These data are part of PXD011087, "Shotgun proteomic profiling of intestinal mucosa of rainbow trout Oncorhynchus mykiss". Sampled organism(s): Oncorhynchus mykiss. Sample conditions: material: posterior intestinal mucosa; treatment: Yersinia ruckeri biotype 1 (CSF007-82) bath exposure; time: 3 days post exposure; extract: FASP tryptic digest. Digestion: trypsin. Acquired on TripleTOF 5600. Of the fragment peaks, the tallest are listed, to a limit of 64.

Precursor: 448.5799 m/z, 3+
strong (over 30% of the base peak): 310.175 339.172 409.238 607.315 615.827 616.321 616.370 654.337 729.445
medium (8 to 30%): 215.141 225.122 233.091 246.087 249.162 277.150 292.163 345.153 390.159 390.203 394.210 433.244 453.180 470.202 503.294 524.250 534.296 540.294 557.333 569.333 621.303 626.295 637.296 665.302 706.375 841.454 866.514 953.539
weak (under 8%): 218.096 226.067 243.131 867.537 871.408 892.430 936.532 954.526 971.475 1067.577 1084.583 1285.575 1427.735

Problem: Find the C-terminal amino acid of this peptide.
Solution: K = lysine.

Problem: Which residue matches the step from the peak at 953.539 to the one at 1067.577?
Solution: Gap 114.038: asparagine (N), residue mass 114.043.

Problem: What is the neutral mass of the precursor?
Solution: A neutral mass of 1342.718 Da follows from (m/z − 1.00728) × 3.

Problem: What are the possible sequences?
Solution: IYNSHIIINEK - very strong

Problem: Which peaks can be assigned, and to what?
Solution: 249.16 a2, 277.15 b2, 390.20 y3, 534.30 y9²⁺, 607.32 y10-NH3²⁺, 615.83 y10²⁺, 616.37 y5, 729.45 y6, 841.45 b7, 866.51 y7, 936.53 b8-H2O, 953.54 y8, 954.53 b8, 1067.58 y9

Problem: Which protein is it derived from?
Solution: Deaminated glutathione amidase (nit1, A0A060X0V6), residues 136 to 146.

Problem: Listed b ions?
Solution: b2, b7 and b8.

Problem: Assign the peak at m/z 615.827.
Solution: m/z 615.827 = y10²⁺; the last 10 residues (YNSHIIINEK), charge 2+.

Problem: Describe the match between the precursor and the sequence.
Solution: The calculated m/z equals 448.5821; accordingly, the error equals -4.9 ppm.